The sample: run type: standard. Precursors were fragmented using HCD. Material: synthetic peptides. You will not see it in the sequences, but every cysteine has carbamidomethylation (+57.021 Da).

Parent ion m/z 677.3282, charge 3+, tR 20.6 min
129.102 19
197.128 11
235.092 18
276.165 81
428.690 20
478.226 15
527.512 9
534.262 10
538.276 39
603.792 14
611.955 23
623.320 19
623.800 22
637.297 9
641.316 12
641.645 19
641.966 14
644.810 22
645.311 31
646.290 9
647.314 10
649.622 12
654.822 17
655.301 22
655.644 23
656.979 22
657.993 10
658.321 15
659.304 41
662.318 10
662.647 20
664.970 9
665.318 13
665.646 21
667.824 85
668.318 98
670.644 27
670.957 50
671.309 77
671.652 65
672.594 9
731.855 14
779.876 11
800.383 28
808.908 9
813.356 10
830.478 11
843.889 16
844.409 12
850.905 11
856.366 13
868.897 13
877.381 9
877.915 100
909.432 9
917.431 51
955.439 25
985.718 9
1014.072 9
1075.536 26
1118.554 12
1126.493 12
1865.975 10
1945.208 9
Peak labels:
197.128 b2
276.165 y2
428.690 b7 2+
478.226 b8 2+
538.276 y9 2+
611.955 y15 3+
671.652 parent-NH3 3+
731.855 y12 2+
800.383 y13 2+
843.889 y14 2+
856.366 b7
868.897 b15-H2O 2+
877.915 b15 2+
917.431 y15 2+
955.439 b8
1075.536 y9
Call: PVFSHCQVPETQKTDTR
How sure: 90%
PTMs: only the fixed ones
Elemental formula: C86H136N26O29S
Calculated mass: 2028.9687 Da
Error: -2.9 ppm
Matched intensity: 36%
Cleavages seen: 7 of 16
Order not fixed by the main ion series: P1-V2, C6-Q7, P9-D15, T16-R17